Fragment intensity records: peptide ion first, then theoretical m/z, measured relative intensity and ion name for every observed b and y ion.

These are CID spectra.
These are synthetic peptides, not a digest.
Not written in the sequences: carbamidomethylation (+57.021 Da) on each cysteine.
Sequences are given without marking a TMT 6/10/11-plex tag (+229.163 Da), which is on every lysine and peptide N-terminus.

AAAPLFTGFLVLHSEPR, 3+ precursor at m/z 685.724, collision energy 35
[
272.172[410] y2
301.207[10] b1
313.156[50] y5++
369.698[40] y6++
372.244[20] b2
401.214[80] y3
419.233[50] y7++
443.282[140] b3
475.775[40] y8++
488.246[250] y4
540.334[20] b4
549.309[60] y9++
577.819[50] y10++
625.305[549] y5
628.343[100] y11++
653.418[290] b5
701.878[20] y12++
738.389[370] y6
784.464[110] b13++
800.487[140] b6
806.946[30] y14++
827.980[190] b14++
837.458[300] y7
877.983[20] y16++
892.501[999] b15++
901.534[40] b7
941.027[30] b16++
950.542[150] y8
958.556[160] b8
1097.610[40] y9
1105.624[80] b9
1154.632[50] y10
1218.708[40] b10
1255.679[30] y11
1317.777[40] b11
1430.861[60] b12
]

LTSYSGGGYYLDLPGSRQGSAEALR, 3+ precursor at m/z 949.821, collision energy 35
[
343.254[20] b1
359.240[30] y3
444.302[20] b2
531.334[20] b3
614.823[40] y12++
671.365[999] y13++
694.397[30] b4
703.373[20] y7
728.879[20] y14++
781.429[30] b5
785.421[20] y15++
831.432[30] y8
838.451[20] b6
866.952[20] y16++
895.472[40] b7
952.494[20] b8
976.995[10] y18++
1009.015[20] b17++
1034.016[30] y20++
1073.044[10] b18++
1077.532[30] y21++
1115.557[60] b9
1145.071[30] b20++
1159.064[40] y22++
1180.590[20] b21++
1202.580[70] y23++
1245.111[110] b22++
1253.104[150] y24++
1278.620[30] b10
1280.630[40] b23++
1337.172[70] b24++
1341.723[40] y13
1391.704[10] b11
1506.731[320] b12
1619.815[30] b13
]

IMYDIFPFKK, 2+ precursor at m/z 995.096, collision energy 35
[
343.254[110] b1
376.276[80] y1
474.295[140] b2
562.865[60] y5++
619.407[170] y6++
637.358[90] b3
676.921[20] y7++
733.534[110] y2
752.385[999] b4
758.452[20] y8++
807.462[120] b9++
823.973[80] y9++
865.469[380] b5
880.602[80] y3
977.655[809] y4
1012.538[250] b6
1109.590[20] b7
1124.723[400] y5
1237.807[460] y6
1256.659[20] b8
1352.834[140] y7
1515.898[100] y8
1613.917[50] b9
1646.938[130] y9
]

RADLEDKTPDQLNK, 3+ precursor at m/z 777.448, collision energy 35
[
343.213[10] b4++
376.276[60] y1
386.271[40] b1
457.308[10] b2
465.248[50] b6++
472.274[20] y6++
490.319[60] y2
572.335[280] b3
603.403[50] y3
643.877[70] b7++
685.419[130] b4
694.401[110] b8++
701.427[809] y8++
731.461[500] y4
742.927[30] b9++
758.940[210] y9++
800.441[999] b10++
814.462[80] b5
823.462[20] y10++
846.488[10] y5
864.470[40] b11++
880.004[430] y11++
921.012[50] b12++
929.489[490] b6
937.517[30] y12++
943.541[170] y6
973.036[90] y13++
978.034[70] b13++
1044.589[40] y7
1401.847[20] y8
1599.874[20] b10
]

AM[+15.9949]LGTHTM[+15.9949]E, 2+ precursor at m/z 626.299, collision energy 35
[
295.096[155] y2
301.207[22] b1
396.144[311] y3
428.731[133] b6++
448.243[67] b2
479.255[666] b7++
533.202[200] y4
552.773[999] b8++
561.327[289] b3
618.348[133] b4
691.272[89] y6
719.396[222] b5
856.455[466] b6
957.503[244] b7
]

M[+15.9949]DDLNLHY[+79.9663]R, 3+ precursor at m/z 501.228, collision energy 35
[
175.119[50] y1
278.107[200] y3++
334.649[190] y4++
377.206[50] b1
391.671[160] y5++
418.149[260] y2
448.213[999] y6++
492.233[460] b2
505.726[30] y7++
542.768[270] b7++
555.208[529] y3
563.240[30] y8++
607.260[559] b3
664.283[30] b8++
668.292[160] y4
720.344[100] b4
782.335[70] y5
834.386[210] b5
947.471[70] b6
]

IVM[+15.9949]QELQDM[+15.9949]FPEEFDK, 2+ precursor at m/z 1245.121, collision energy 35
[
376.276[400] y1
638.371[200] y3
767.414[200] y4
846.459[200] b5
959.543[100] b6
993.509[999] y6
1087.602[300] b7
1140.578[400] y7
1202.629[799] b8
1287.613[500] y8
1349.664[100] b9
1402.640[200] y9
1496.733[300] b10
1643.782[200] y11
]

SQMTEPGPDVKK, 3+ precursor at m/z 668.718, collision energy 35
[
317.202[20] b1
367.270[40] y2++
376.276[70] y1
416.805[679] y3++
445.261[50] b2
474.318[10] y4++
522.845[110] y5++
551.355[40] y6++
576.301[80] b3
599.882[999] y7++
677.349[70] b4
714.927[60] y9++
733.534[30] y2
780.447[50] y10++
806.392[400] b5
814.940[70] b11++
832.602[30] y3
844.476[30] y11++
947.629[10] y4
960.466[40] b7
1044.682[40] y5
1101.703[20] y6
1172.546[150] b9
1198.756[60] y7
]

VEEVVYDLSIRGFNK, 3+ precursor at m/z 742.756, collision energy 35
[
329.239[30] b1
376.276[40] y1
458.281[50] b2
482.301[10] y6++
490.319[30] y2
525.817[10] y7++
582.359[999] y8++
587.324[80] b3
637.387[30] y3
639.872[20] y9++
686.392[100] b4
694.409[150] y4
721.404[60] y10++
766.930[60] b11++
770.938[50] y11++
785.461[120] b5
820.472[90] y12++
884.993[110] y13++
925.996[50] b14++
948.524[40] b6
949.515[180] y14++
1050.626[10] y7
1063.551[360] b7
1163.710[20] y8
1176.635[20] b8
1263.667[10] b9
]